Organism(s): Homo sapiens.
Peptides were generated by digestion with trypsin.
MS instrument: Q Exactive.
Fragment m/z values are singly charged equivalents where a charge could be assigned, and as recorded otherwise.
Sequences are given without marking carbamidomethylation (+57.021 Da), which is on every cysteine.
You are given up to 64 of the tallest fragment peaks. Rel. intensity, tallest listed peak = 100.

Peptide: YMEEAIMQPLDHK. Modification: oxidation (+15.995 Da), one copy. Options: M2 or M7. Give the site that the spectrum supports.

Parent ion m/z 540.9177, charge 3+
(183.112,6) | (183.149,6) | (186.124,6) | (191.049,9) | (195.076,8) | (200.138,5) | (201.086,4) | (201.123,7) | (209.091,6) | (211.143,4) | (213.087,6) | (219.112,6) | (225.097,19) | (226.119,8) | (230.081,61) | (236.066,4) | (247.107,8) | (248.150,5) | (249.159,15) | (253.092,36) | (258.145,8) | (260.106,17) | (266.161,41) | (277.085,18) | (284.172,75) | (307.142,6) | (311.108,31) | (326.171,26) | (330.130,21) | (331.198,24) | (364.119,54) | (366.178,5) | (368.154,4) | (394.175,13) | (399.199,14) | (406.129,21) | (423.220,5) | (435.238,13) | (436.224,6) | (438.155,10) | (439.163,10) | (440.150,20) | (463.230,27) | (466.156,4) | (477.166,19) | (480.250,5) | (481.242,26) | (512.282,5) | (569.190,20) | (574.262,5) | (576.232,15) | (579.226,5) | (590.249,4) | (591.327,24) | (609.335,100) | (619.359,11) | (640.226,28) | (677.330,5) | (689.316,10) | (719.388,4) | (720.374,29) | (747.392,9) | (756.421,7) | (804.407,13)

The modification is placed on M2, which gives YM(ox)EEAIMQPLDHK. Placement on M2 fits b2 at 311.108, b3 at 440.150 and b5 at 640.226; placement on M7 does not.

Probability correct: 99%
Peak annotations:
247.11	b2-CH4SO
266.16	y2-H2O
284.17	y2
311.11	b2
326.17	int(PLD)
330.13	int(EEA)
366.18	int(LDH)
399.20	y3
406.13	int(M(ox)EE)
440.15	b3
463.23	int(PLDH)
477.17	int(M(ox)EEA)
512.28	y4
569.19	b4
576.23	b5-CH4SO
591.33	y5-H2O
609.34	y5
640.23	b5
689.32	b6-CH4SO
719.39	y6-H2O
720.37	y6-NH3